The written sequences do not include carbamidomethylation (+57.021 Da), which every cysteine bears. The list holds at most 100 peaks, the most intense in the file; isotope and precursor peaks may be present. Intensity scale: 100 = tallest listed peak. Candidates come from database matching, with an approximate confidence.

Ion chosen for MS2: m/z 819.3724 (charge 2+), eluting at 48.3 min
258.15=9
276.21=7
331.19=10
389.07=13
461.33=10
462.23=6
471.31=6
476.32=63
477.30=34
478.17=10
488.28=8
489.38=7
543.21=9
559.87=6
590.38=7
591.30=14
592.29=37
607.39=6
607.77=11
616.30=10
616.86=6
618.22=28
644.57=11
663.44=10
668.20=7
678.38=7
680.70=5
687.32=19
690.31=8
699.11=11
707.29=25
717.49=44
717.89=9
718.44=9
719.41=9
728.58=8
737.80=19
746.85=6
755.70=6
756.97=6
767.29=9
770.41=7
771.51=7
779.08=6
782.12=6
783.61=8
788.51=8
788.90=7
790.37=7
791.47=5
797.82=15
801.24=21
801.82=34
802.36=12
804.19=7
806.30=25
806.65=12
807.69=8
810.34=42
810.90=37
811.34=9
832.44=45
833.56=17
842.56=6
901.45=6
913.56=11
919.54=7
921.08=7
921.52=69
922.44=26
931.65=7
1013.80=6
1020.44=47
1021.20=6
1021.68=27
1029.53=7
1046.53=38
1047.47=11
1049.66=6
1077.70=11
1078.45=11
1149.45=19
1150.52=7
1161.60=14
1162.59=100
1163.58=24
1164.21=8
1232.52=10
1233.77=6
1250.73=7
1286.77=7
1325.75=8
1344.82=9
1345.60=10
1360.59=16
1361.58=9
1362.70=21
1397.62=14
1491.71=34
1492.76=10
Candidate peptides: {"YTSHEVTIDDAQMK": 0.99}
PTMs: none | Chemical formula: C69H108N18O26S | Calculated monoisotopic mass: 1636.7403 Da | Matched intensity: 40% | Protein match: EF-hand domain-containing protein (AB1Y20_013672, A0AB34IHZ3) | Residues: 197-210 | Precursor neutral mass: 1636.730 Da | Residues the ladder does not order: Y1-T2, T7-I8
Fragment ions:
m/z 461.33: y8(2+) or a4
m/z 471.31: b4-18
m/z 477.30: y4
m/z 478.17: y4 isotope
m/z 590.38: a5
m/z 592.29: y5
m/z 618.22: b5
m/z 678.38: y12-18(2+)
m/z 687.32: y12(2+)
m/z 690.31: y6-17
m/z 707.29: y6
m/z 717.49: b6
m/z 790.37: a7
m/z 810.34: parent-18(2+)
m/z 913.56: b8-18
m/z 921.52: y8
m/z 922.44: y8 isotope
m/z 1020.44: y9
m/z 1029.53: b9-17
m/z 1046.53: b9
m/z 1047.47: b9 isotope
m/z 1149.45: y10
m/z 1150.52: y10 isotope
m/z 1161.60: b10
m/z 1232.52: b11
m/z 1286.77: y11
m/z 1360.59: b12
m/z 1361.58: b12 isotope
m/z 1491.71: b13
m/z 1492.76: b13 isotope

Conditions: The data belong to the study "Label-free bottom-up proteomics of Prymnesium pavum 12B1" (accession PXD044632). Origin (species): Prymnesium parvum. Sample conditions: strain: 12B1; material: lyophilized cell pellet; extract: tryptic peptides (urea/SDS lysate). Proteins were subjected to digestion with trypsin. The measurements used Orbitrap Fusion as the mass spectrometer and CID for fragmentation. MS2 resolution: low (0.5 m/z tolerance).